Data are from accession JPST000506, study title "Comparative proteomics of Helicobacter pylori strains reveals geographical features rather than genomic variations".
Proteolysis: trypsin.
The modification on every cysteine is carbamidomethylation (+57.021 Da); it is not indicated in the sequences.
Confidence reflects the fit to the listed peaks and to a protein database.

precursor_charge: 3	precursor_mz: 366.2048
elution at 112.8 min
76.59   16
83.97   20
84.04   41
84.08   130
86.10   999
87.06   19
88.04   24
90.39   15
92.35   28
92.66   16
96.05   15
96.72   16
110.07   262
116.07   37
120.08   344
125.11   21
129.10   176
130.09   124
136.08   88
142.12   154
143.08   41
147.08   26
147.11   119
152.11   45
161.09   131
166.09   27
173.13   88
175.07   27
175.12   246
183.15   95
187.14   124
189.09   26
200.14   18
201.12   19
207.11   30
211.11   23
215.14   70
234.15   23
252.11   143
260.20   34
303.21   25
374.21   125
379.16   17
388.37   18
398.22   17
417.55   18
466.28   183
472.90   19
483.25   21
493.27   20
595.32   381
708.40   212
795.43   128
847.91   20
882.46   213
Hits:
1) LTSSIEYKR (about even)
2) LTSSLEYKR (about even)
Mass alone cannot separate the I and L versions.
Measured neutral mass: 1095.593 Da
Peaks accounted for (top candidate):
84.04 immonium E-H2O
84.08 immonium K-NH3
86.10 immonium L/I
136.08 immonium Y
147.08 int. SS-CO
161.09 int. TS-CO
173.13 int. SI-CO
175.07 int. SS
175.12 y1
187.14 a2
189.09 int. TS
201.12 int. SI
215.14 b2
303.21 y2
398.22 y6^2+
466.28 y3
483.25 y8-H2O^2+
595.32 y4
708.40 y5
795.43 y6
882.46 y7